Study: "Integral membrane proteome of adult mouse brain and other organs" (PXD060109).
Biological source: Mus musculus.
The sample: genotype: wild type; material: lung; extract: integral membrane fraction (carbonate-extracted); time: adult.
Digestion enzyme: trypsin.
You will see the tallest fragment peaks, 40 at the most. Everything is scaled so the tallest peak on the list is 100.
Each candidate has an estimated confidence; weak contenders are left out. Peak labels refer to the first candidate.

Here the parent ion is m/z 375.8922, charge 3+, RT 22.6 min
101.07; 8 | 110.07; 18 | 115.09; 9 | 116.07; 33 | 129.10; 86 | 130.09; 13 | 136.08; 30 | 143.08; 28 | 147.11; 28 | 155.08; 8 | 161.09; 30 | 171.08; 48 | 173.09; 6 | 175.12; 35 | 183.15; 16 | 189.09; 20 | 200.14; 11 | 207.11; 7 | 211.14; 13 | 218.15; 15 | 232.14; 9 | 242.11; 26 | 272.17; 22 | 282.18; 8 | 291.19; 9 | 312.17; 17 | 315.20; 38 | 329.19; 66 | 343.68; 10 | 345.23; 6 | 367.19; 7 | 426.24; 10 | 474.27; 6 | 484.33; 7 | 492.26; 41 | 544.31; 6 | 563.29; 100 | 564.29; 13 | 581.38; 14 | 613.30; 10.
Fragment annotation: 147.11 y1 +K, 218.15 y2 +A, 315.20 y3 +P, 544.31 y5 +TQ, 200.14 b2 +AK, 129.10 y1-H2O, 130.09 y1-NH3, 426.24 y4-NH3, 101.07 Q immonium
Proposed peptides:
1. AKPLATTQPAK (prob. 90%)
Share of listed intensity explained: 24%
Cleavages seen: 5 of 10
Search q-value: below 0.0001
Species: Mus musculus